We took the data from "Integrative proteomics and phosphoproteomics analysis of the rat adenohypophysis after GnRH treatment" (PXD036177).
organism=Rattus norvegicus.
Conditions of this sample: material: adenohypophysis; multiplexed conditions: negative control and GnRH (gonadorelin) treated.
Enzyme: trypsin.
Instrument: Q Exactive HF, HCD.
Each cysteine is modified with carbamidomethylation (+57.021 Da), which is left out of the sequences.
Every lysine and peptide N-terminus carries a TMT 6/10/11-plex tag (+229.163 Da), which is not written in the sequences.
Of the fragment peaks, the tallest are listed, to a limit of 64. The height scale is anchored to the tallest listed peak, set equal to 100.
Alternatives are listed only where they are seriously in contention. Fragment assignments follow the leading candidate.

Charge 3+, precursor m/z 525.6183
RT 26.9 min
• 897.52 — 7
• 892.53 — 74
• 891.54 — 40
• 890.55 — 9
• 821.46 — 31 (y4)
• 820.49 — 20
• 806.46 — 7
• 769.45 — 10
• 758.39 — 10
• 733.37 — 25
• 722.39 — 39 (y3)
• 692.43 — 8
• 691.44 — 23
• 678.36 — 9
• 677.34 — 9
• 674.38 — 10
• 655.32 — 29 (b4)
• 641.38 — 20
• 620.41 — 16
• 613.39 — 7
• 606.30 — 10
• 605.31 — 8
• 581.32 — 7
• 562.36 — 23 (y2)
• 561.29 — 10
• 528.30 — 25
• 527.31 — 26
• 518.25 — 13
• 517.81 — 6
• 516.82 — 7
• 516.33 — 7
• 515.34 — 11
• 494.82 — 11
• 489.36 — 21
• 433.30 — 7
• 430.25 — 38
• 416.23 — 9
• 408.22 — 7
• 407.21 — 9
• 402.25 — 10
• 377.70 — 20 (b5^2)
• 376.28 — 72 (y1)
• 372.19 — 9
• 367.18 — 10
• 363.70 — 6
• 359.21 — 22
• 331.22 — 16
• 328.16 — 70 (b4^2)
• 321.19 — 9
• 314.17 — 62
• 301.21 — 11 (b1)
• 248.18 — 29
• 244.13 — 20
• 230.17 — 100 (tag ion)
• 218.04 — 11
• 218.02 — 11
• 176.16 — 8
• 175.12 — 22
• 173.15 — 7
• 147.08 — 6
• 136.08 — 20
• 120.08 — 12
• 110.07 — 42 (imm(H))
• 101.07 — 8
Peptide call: ACGHVVCWK
Certainty: confident
Mods: only the fixed ones
Calculated monoisotopic mass: 1573.8263 Da
Error: +4.3 ppm
Share of listed intensity explained: 34%
Protein match: FYVE, RhoGEF and PH domain-containing protein 4 (Fgd4, O88387)
Protein positions: 584-592
Taxon: Rattus norvegicus
Stretches of unproven order: C2-H4